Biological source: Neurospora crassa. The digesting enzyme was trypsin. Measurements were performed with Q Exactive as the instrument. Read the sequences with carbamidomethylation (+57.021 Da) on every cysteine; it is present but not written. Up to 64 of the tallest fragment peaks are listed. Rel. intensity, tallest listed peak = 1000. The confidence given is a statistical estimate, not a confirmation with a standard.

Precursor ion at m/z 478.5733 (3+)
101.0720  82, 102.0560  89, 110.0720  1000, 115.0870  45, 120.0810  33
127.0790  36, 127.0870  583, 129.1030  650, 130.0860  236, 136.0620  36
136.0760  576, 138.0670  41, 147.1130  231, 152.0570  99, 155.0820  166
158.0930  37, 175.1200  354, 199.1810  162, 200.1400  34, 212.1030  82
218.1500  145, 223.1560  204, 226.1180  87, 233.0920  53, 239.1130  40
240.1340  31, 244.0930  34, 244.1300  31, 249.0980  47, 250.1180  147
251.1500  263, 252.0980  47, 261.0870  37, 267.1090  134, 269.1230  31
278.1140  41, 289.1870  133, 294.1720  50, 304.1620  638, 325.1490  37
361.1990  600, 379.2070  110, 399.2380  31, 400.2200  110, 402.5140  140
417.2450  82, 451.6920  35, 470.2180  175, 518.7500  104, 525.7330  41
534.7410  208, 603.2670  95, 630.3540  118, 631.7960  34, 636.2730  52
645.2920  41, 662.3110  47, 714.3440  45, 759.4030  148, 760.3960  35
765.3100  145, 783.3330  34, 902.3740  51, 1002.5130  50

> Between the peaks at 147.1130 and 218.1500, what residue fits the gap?
Observed 71.0370, residue mass 71.0371, matched to alanine (A).

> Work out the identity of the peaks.
| m/z | ion |
|---|---|
| 101.0720 | imm Q |
| 102.0560 | imm E |
| 127.0870 | a2 |
| 129.1030 | y1-H2O |
| 130.0860 | y1-NH3 |
| 136.0760 | imm Y |
| 147.1130 | y1 |
| 155.0820 | b2 |
| 200.1400 | y2-H2O |
| 218.1500 | y2 |
| 252.0980 | b3-NH3 |
| 269.1230 | b3 |
| 289.1870 | y3 |
| 399.2380 | y4-H2O |
| 400.2200 | y4-NH3 |
| 417.2450 | y4 |
| 630.3540 | y6 |
| 631.7960 | y11-NH3²⁺ |
| 759.4030 | y7 |
| 1002.5130 | y9 |

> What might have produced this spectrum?
GPNYDKENVQAAK
How sure: confident, 99%

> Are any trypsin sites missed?
1 altogether: after K6.

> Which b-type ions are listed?
b2 and b3.

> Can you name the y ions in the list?
y1, y2, y3, y4, y6, y7 and y9.

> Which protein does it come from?
Phospho-2-dehydro-3-deoxyheptonate aldolase (aro-6, Q7S715), residues 245 to 257.